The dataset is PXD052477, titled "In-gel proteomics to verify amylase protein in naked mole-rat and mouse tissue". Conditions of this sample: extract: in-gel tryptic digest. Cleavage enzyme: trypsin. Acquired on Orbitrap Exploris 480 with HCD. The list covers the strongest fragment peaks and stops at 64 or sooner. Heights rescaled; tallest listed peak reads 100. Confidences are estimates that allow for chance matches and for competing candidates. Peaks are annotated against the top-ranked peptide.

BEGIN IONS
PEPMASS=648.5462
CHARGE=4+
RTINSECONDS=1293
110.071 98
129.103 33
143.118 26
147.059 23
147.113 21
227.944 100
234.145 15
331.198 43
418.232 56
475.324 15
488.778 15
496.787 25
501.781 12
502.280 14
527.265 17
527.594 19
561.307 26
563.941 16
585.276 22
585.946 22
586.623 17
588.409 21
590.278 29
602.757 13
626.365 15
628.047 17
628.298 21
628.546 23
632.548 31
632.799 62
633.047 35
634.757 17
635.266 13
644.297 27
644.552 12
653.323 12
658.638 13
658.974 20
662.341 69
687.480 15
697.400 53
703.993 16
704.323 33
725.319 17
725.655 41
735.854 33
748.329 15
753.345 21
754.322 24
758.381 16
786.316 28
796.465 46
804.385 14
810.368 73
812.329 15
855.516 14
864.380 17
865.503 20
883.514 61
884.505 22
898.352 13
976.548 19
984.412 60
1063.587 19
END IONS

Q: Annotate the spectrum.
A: {"y_1 +K": 147.113, "y_2 +S": 234.145, "y_3 +P": 331.198, "y_4 +S": 418.232, "y_6 +GD": 590.278, "y_7 +Y": 753.345, "y_8 +G": 810.368, "y_9 +C(+71.04)": 984.412, "y_11++ +M(+15.99)H": 634.757, "y_14++ +TSD": 786.316, "y_16++ +SH": 898.352, "b_6": 626.365, "b_7 +A": 697.400, "b_8 +V": 796.465, "b_9 +S": 883.514, "b_11++ +HT": 561.307, "b_13++ +SD": 662.341, "b_14++ +M(+15.99)": 735.854, "b_15++ +H": 804.385, "b_20+++": 725.319, "b_21+++ +S": 754.322, "y_1-H2O": 129.103, "y_11-CH4SO++": 602.757, "b_9-H2O": 865.503, "b_10-H2O++": 501.781, "b_13-H2O++": 653.323, "a_2": 143.118, "prec-CH4SO++++": 632.548, "prec-NH3++++": 644.297, "H immonium": 110.071, "b_10-H2O++ isotope": 502.280, "prec-CH4SO++++ isotope": 632.799, "prec-CH4SO++++ 2nd isotope": 633.047, "prec-NH3++++ isotope": 644.552, "b_20+++ isotope": 725.655}

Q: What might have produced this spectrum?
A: AVGRLEAVSHTSDM(+15.99)HC(+71.04)GYGDSPSK
Match confidence: 90%
Close rivals: none

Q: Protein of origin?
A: Adenylyl cyclase-associated protein 1 (Cap1, P40124, Mus musculus), residues 14 to 37.

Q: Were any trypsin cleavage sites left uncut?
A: missed=1; after R4.

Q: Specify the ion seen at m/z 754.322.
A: m/z: 754.322 | Ion: b_21+++ | Description: the first 21 residues (AVGRLEAVSHTSDMHCGYGDS), charge 3+